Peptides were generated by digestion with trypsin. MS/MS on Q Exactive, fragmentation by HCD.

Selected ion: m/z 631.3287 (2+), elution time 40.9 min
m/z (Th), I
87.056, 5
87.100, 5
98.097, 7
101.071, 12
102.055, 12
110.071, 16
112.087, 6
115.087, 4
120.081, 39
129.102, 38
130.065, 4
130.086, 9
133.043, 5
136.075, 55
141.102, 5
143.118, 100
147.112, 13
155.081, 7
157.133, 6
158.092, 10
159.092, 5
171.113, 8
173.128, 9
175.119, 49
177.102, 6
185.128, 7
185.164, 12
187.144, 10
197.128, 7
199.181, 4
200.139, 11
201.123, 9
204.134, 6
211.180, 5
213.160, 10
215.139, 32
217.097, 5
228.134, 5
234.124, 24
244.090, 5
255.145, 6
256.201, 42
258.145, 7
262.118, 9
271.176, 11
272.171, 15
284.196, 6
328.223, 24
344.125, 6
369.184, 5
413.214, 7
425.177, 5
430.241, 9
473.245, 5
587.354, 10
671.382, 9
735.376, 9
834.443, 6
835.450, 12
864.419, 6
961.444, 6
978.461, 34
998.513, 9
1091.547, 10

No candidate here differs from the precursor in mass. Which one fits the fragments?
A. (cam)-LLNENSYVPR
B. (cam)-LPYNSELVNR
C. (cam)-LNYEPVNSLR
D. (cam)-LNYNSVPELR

(cam)-LLNENSYVPR, option A.

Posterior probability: 85%
Peak identities:
143.118 → a1
136.075 → Imm-Y
175.119 → y1
256.201 → a2
978.461 → y8
272.171 → y2
102.055 → Imm-E
200.139 → LN-CO internal
1091.547 → y9
158.092 → y1-NH3
735.376 → y6
171.113 → b1
197.128 → VP internal
961.444 → y8-NH3
864.419 → y7
284.196 → b2
255.145 → y2-NH3
112.087 → Imm-R-NH3
87.056 → Imm-N
228.134 → LN internal
244.090 → NE internal